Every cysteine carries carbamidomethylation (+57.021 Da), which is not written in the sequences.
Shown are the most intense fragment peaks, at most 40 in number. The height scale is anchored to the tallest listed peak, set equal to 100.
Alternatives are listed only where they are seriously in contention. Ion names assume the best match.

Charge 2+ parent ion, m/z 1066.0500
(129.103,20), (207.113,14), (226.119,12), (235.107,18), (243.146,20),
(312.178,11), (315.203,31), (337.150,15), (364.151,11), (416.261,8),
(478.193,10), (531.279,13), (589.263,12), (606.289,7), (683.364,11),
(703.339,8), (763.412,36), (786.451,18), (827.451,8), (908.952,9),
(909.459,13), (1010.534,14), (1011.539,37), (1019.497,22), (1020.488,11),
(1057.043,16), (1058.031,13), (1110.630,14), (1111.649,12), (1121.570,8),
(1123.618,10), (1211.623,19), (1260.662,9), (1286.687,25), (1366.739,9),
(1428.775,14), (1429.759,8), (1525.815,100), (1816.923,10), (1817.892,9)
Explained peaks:
y3 315.203
y5 531.279
y10 1010.534
y11 1123.618
y12 1260.662
y14 1428.775
y15 1525.815
y15²⁺ 763.412
y16²⁺ 827.451
b2 235.107
b3 364.151
b4 478.193
b5 606.289
b6 703.339
b10 1121.570
b17 1816.923
b17²⁺ 908.952
y1-H2O 129.103
b5-NH3 589.263
a2 207.113
p-H2O²⁺ 1057.043
internal NK 243.146
b17²⁺+i 909.459
Leading candidate: SFENKPPAHIAASHLSEPAK (confidence 0.99)
Mods: none
Share of listed intensity explained: 62%
Cleavages seen: 10 of 19
From protein: Tight junction protein 1 (TJP1, Q07157)
Residues: 1366-1385
Organism: Homo sapiens
Measured neutral mass: 2130.085 Da
Residues whose order the peaks leave open: S1-F2, P7-A8, A11-L15, S16-E17, P18-K20

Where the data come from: The specimen is from Homo sapiens. Conditions of this sample: run type: fraction series; strain: HEK293; material: cells; dose: 250 µg peptide; fraction: 06. Proteolysis: trypsin. Tandem mass spectra were obtained by HCD.